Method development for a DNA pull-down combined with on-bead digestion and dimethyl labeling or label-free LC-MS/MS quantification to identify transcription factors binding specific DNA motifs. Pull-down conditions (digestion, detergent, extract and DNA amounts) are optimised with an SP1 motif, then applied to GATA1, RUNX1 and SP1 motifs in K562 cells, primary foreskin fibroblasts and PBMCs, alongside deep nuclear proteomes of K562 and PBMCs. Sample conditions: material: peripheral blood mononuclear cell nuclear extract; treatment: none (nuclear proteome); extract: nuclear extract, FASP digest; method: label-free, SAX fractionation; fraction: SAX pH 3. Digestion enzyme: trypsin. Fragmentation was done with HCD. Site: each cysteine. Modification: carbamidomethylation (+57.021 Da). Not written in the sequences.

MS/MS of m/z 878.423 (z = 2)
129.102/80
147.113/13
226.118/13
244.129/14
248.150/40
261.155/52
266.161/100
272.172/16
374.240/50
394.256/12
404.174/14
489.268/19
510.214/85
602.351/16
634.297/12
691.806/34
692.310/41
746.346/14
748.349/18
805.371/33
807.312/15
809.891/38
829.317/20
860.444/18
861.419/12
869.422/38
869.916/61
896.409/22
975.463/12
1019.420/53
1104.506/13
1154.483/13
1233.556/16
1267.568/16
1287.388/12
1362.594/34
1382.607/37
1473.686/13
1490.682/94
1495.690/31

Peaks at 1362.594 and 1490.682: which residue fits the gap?
The two peaks differ by 128.088; this matches lysine (K), residue mass 128.095.

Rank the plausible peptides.
HKKEEEDEELDLNK (99%)

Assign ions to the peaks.
129.102 -> y1-H2O | 147.113 -> y1 | 244.129 -> y2-NH3 | 248.150 -> b2-H2O | 261.155 -> y2 | 266.161 -> b2 | 374.240 -> y3 | 394.256 -> b3 | 489.268 -> y4 | 602.351 -> y5 | 634.297 -> b10 2+ | 691.806 -> b11 2+ | 692.310 -> b11 2+ isotope | 748.349 -> b12 2+ | 805.371 -> b13 2+ | 809.891 -> y13 2+ | 869.422 -> precursor-H2O 2+ | 869.916 -> precursor-NH3 2+ | 896.409 -> b7 | 975.463 -> y8 | 1104.506 -> y9 | 1233.556 -> y10 | 1267.568 -> b10 | 1362.594 -> y11 | 1382.607 -> b11 | 1490.682 -> y12 | 1495.690 -> b12